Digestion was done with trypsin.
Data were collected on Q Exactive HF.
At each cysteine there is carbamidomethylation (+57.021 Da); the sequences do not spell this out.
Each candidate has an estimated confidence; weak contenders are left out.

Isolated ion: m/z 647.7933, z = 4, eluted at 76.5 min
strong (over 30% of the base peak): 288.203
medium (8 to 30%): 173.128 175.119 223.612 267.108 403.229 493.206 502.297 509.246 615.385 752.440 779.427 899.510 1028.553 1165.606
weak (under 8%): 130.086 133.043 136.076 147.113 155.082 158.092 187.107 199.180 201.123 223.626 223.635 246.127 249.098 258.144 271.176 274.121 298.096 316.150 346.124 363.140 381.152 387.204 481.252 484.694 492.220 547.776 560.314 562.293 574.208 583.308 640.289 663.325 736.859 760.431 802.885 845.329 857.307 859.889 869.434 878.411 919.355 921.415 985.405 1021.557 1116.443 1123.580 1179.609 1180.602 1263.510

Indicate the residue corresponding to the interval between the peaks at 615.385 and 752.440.
The match is histidine (H): gap 137.055, residue mass 137.059.

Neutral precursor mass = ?
That works out to 2587.144 Da: (m/z − 1.00728) × 4.

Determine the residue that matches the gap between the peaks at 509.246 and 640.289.
The step is 131.043; methionine (M) has residue mass 131.040 and matches it.

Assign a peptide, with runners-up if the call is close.
KNEHMTEDMFCHEFHLVDLR
Conf.: 0.99

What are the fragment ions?
mz,ion
288.203,y2
899.510,y7
509.246,b4
615.385,y5
175.119,y1
752.440,y6
1028.553,y8
502.297,y4
267.108,int. EH
1165.606,y9
493.206,b8^2
403.229,y3
492.220,b4-17
663.325,y10^2
249.098,int. EH-18
583.308,y9^2
640.289,b5
1116.443,b9
985.405,b8
363.140,int. NEH-18
298.096,int. CH
381.152,int. NEH
845.329,b13^2
158.092,y1-17
736.859,y11^2
346.124,int. TED
859.889,y13^2
1263.510,b10
133.043,imm(C(cam))
271.176,y2-17
574.208,int. FCHE
484.694,b8-17^2
481.252,a4

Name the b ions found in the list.
b4, b5, b8, b9, b10 and b13.

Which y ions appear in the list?
y1, y2, y3, y4, y5, y6, y7, y8, y9, y10, y11 and y13.